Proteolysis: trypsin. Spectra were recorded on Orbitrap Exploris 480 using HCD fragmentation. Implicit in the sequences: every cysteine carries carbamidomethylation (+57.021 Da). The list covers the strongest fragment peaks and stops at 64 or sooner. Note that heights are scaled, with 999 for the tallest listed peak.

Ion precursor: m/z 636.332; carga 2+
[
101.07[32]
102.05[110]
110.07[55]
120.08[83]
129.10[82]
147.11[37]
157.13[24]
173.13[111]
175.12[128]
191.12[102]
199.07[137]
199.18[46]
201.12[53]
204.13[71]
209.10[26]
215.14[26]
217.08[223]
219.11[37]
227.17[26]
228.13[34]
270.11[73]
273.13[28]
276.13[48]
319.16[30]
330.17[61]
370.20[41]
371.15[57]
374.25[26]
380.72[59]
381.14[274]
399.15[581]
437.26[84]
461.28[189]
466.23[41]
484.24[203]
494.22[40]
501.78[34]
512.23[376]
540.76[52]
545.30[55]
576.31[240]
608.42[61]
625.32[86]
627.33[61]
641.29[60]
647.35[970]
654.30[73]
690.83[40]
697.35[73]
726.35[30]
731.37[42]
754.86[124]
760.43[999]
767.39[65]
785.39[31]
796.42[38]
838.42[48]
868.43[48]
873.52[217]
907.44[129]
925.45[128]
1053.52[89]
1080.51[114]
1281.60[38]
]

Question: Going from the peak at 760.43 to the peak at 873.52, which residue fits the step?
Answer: For a gap of 113.09, the match is leucine or isoleucine (L/I), with residue mass 113.08.

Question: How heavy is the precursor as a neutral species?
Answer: It comes to 1270.649 Da, via (m/z − 1.00728) × 2.

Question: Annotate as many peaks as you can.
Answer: 760.43 = y7 | 647.35 = y6 | 399.15 = b4 | 512.23 = b5 | 381.14 = b4-H2O | 576.31 = y5 | 217.08 = internal-SE | 873.52 = y8 | 484.24 = a5 | 461.28 = y4 | 199.07 = internal-SE-H2O | 175.12 = y1 | 102.05 = imm. E | 625.32 = b6 | 437.26 = y8++ | 270.11 = b3 | 627.33 = precursor-H2O++ | 330.17 = internal-SEI | 380.72 = y7++ | 371.15 = a4 | 545.30 = y10++ | 199.18 = internal-II-CO | 501.78 = y9++ | 101.07 = imm. Q | 227.17 = internal-II | 374.25 = y3

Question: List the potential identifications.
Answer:
- (pyro)-QASEIIADSAKR | 99%
Likely also present: LVHGSCLASIGAVSNPDHANINDGK, charge 4, m/z 637.32; its peaks: 147.11 = y1 | 204.13 = y2 | 319.16 = y3 | 654.30 = b6 | 731.37 = y7 | 767.39 = b7 | 838.42 = b8 | 868.43 = y8 | 925.45 = b9 | 1080.51 = y10